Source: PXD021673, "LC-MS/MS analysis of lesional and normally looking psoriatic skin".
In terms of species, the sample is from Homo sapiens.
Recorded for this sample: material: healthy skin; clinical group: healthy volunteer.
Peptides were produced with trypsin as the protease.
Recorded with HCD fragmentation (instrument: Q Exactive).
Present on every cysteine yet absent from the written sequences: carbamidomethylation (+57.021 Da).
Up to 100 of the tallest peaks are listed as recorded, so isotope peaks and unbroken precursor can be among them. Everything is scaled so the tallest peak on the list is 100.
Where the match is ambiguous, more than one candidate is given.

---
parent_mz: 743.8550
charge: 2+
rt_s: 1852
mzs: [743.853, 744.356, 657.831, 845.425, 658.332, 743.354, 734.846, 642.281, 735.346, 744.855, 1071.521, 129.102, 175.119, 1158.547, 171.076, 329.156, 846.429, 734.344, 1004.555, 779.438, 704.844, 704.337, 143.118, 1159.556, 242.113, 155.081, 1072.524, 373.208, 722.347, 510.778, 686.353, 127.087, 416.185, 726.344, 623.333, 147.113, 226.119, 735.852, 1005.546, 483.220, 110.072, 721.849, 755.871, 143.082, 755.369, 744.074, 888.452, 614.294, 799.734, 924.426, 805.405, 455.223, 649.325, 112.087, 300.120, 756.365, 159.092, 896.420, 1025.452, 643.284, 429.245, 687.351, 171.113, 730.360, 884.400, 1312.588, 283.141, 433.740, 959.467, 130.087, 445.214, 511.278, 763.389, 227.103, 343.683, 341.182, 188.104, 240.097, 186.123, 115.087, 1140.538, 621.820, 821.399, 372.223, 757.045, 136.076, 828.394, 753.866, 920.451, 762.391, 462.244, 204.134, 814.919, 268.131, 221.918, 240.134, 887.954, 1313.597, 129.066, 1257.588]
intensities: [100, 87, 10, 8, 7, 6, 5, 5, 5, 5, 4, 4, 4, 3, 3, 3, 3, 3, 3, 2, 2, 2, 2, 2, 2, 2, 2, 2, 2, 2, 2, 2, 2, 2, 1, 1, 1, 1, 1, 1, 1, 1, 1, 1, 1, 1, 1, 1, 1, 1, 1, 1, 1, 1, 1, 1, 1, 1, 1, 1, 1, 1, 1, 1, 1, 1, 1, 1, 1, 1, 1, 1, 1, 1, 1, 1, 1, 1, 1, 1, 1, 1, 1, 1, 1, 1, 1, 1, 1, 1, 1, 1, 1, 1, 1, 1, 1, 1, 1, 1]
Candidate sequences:
#1 GDRSPEPGQTWTR | 99%
Modifications: none; Share of listed intensity explained: 76%; Backbone bonds with an ion: 7 of 12; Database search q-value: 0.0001; Protein: Neuroblast differentiation-associated protein AHNAK (AHNAK, Q09666); Measured neutral mass: 1485.695 Da; Order taken from the database: G1-D2, P5-E6, P7-Q9, W11-T12
What each peak is:
ion	m/z
imm R-NH3	112.087
imm W	159.092
y1	175.119
int PGQ	283.141
b3	329.156
b4	416.185
y3-NH3	445.214
y3	462.244
b6	642.281
b6 M+1	643.284
y11-NH3^2	649.325
y11^2	657.831
y11^2 M+1	658.332
y6-H2O	730.360
prec-H2O^2	734.846
prec-H2O^2 M+1	735.346
prec-H2O^2 M+2	735.852
prec^2	743.853
prec^2 M+1	744.356
prec^2 M+2	744.855
y7-NH3	828.394
y7	845.425
y7 M+1	846.429
a9	896.420
b9	924.426
b10	1025.452
y9	1071.521
y9 M+1	1072.524
y10-H2O	1140.538
y10	1158.547
y10 M+1	1159.556
b12	1312.588
b12 M+1	1313.597